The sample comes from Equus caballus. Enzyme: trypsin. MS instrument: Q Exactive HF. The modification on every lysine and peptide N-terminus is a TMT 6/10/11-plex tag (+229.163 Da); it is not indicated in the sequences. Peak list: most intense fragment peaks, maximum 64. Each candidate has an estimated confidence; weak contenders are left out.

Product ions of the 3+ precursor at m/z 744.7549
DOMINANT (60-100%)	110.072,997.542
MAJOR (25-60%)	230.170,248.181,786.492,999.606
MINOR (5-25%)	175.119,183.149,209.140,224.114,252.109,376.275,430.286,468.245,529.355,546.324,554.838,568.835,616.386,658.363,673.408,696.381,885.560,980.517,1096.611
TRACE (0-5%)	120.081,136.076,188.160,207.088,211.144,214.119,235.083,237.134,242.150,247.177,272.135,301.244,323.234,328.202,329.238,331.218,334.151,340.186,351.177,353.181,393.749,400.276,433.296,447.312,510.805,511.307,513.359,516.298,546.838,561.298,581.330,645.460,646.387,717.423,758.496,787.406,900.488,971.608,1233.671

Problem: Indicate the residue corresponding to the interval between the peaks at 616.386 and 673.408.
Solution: The gap equals 57.022 and corresponds to glycine (G), which has a residue mass of 57.021.

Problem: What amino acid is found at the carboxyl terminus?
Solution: Arginine, i.e. R.

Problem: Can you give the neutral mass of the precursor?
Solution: Evaluating 3 × (m/z − 1.00728) gives 2231.243 Da.

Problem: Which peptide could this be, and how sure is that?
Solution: TVVSGLVNHVPLEQLQNR
Chance of being right: 0.99

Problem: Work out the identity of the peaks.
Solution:
mz,ion
110.072,H immonium
175.119,y1
183.149,internal-PL-CO
209.140,internal-HV-CO
211.144,internal-PL
214.119,internal-VN
224.114,internal-NH-CO
230.170,whole tag
237.134,internal-HV
242.150,internal-QL
252.109,internal-NH
272.135,y2-NH3
331.218,b1
340.186,internal-PLE
351.177,internal-VNH
430.286,b2
468.245,internal-PLEQ
529.355,b3
568.835,b9^2
581.330,internal-PLEQL
616.386,b4
658.363,y5
673.408,b5
758.496,a6
786.492,b6
787.406,y6
885.560,b7
900.488,y7
971.608,a8
980.517,y8-NH3
997.542,y8
999.606,b8
1096.611,y9
1233.671,y10